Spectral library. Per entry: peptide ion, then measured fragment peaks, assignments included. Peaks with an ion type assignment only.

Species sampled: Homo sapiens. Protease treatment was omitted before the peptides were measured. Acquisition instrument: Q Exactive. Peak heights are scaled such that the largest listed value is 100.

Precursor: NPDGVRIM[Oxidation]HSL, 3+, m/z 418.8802
132.102;16 = y1,
184.108;4 = a2,
195.076;14 = b2-NH3,
201.123;5 = y2-H2O,
219.134;43 = y2,
356.192;10 = y3,
561.792;6 = y10-H2O^2,
772.411;59 = y6,
864.505;18 = y8-CH4SO,
871.479;14 = y7,
910.490;19 = y8-H2O,
928.496;50 = y8,
1025.513;34 = y9-H2O,
1043.538;70 = y9,
1076.579;59 = y10-CH4SO,
1140.581;100 = y10
Probability: 99%